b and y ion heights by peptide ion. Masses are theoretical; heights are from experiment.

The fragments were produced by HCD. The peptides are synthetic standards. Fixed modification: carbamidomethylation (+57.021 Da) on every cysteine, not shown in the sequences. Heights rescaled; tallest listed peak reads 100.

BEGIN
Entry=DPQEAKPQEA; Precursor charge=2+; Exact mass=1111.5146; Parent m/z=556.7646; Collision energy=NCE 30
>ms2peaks
mz = 213.087 | y = 43 | annotation = b2
mz = 219.098 | y = 11 | annotation = y2
mz = 341.146 | y = 29 | annotation = b3
mz = 347.156 | y = 2 | annotation = y3
mz = 383.690 | y = 1 | annotation = b7(2+)
mz = 444.209 | y = 94 | annotation = y4
mz = 447.719 | y = 2 | annotation = b8(2+)
mz = 450.725 | y = 8 | annotation = y8(2+)
mz = 470.188 | y = 42 | annotation = b4
mz = 499.251 | y = 100 | annotation = y9(2+)
mz = 512.241 | y = 16 | annotation = b9(2+)
mz = 541.225 | y = 31 | annotation = b5
mz = 572.304 | y = 34 | annotation = y5
mz = 643.341 | y = 66 | annotation = y6
mz = 669.320 | y = 5 | annotation = b6
mz = 772.384 | y = 75 | annotation = y7
mz = 894.432 | y = 12 | annotation = b8
mz = 900.442 | y = 28 | annotation = y8
END

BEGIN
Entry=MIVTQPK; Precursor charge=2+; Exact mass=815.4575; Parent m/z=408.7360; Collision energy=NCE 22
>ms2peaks
mz = 244.166 | y = 7 | annotation = y2
mz = 245.132 | y = 32 | annotation = b2
mz = 286.674 | y = 1 | annotation = y5(2+)
mz = 343.216 | y = 3 | annotation = y6(2+)
mz = 344.200 | y = 3 | annotation = b3
mz = 372.224 | y = 1 | annotation = y3
mz = 473.272 | y = 14 | annotation = y4
mz = 572.340 | y = 100 | annotation = y5
mz = 685.424 | y = 22 | annotation = y6
END

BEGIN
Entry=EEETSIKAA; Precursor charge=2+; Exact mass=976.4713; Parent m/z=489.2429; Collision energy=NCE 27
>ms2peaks
mz = 161.092 | y = 37 | annotation = y2
mz = 245.155 | y = 2 | annotation = y5(2+)
mz = 259.092 | y = 36 | annotation = b2
mz = 289.187 | y = 100 | annotation = y3
mz = 295.679 | y = 7 | annotation = y6(2+)
mz = 360.200 | y = 5 | annotation = y7(2+)
mz = 388.135 | y = 9 | annotation = b3
mz = 402.271 | y = 38 | annotation = y4
mz = 409.201 | y = 1 | annotation = b7(2+)
mz = 424.722 | y = 1 | annotation = y8(2+)
mz = 444.719 | y = 2 | annotation = b8(2+)
mz = 489.303 | y = 97 | annotation = y5
mz = 576.215 | y = 2 | annotation = b5
mz = 590.351 | y = 86 | annotation = y6
mz = 689.299 | y = 3 | annotation = b6
mz = 719.393 | y = 69 | annotation = y7
mz = 817.394 | y = 1 | annotation = b7
mz = 848.436 | y = 6 | annotation = y8
END

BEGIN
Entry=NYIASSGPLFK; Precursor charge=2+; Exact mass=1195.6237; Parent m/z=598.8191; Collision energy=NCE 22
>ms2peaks
mz = 147.113 | y = 3 | annotation = y1
mz = 278.114 | y = 53 | annotation = b2
mz = 294.181 | y = 2 | annotation = y2
mz = 391.198 | y = 50 | annotation = b3
mz = 460.266 | y = 3 | annotation = y9(2+)
mz = 462.235 | y = 9 | annotation = b4
mz = 504.318 | y = 4 | annotation = y4
mz = 541.798 | y = 3 | annotation = y10(2+)
mz = 549.267 | y = 2 | annotation = b5
mz = 561.340 | y = 9 | annotation = y5
mz = 648.372 | y = 10 | annotation = y6
mz = 735.404 | y = 34 | annotation = y7
mz = 806.441 | y = 100 | annotation = y8
mz = 919.525 | y = 74 | annotation = y9
mz = 1050.526 | y = 1 | annotation = b10
END

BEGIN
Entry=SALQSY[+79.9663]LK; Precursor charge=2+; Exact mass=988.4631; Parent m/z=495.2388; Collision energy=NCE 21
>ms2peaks
mz = 147.113 | y = 4 | annotation = y1
mz = 159.076 | y = 29 | annotation = b2
mz = 260.197 | y = 3 | annotation = y2
mz = 272.160 | y = 28 | annotation = b3
mz = 359.662 | y = 6 | annotation = y5(2+)
mz = 400.219 | y = 10 | annotation = b4
mz = 416.204 | y = 100 | annotation = y6(2+)
mz = 451.723 | y = 8 | annotation = y7(2+)
mz = 487.251 | y = 3 | annotation = b5
mz = 503.227 | y = 9 | annotation = y3
mz = 590.259 | y = 56 | annotation = y4
mz = 718.317 | y = 31 | annotation = y5
mz = 730.281 | y = 1 | annotation = b6
mz = 831.401 | y = 38 | annotation = y6
mz = 843.365 | y = 2 | annotation = b7
mz = 902.438 | y = 2 | annotation = y7
END